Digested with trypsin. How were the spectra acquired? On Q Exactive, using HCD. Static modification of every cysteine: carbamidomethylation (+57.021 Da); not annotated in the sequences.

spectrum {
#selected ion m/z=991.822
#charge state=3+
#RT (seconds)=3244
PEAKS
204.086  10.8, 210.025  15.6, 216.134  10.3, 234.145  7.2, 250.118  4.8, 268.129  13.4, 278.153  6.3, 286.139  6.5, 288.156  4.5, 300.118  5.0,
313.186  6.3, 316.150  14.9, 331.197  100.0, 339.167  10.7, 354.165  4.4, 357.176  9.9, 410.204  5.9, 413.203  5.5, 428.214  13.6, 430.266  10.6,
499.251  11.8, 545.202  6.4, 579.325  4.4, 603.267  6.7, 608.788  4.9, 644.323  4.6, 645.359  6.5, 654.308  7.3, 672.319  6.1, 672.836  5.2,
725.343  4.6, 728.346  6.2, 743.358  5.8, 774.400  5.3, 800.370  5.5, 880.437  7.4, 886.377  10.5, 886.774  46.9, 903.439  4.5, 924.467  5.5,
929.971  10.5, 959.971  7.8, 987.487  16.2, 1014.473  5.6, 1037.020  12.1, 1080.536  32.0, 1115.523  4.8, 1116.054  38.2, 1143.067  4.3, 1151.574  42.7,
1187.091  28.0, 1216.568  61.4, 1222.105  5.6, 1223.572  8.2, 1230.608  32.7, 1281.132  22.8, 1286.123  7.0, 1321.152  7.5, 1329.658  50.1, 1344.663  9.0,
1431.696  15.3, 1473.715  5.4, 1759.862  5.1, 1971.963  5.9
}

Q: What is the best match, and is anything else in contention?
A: SDLPTSAAASVDVTNLSKPSEEESQVPSK, confident, 99%

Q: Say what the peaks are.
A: y3 331.197, y11 1216.568, y26^2 1329.658, y26^3 886.774, y22^2 1151.574, y21^2 1116.054, y24^2 1230.608, y20^2 1080.536, y23^2 1187.091, y25^2 1281.132, y18^2 987.487, y13 1431.696, b3 316.150, int PTSAA 428.214, int PTS-18 268.129, y19^2 1037.020, int PTSAAA 499.251, y4 430.266, y17^2 929.971, y2-18 216.134, int PTSA 357.176, y12 1344.663, y26-17^2 1321.152, y16^2 880.437, b7-18 654.308, y2 234.145, int PTS 286.139, y6 645.359, y3-18 313.186, b7 672.319, b8 743.358, y24-17^2 1222.105, y9-18 1014.473, b4 413.203, y27^3 924.467, y7 774.400, y12^2 672.836, y16 1759.862, y11^2 608.788, b12 1115.523, b8-18 725.343, a7 644.323, y8 903.439, a3 288.156, y22-17^2 1143.067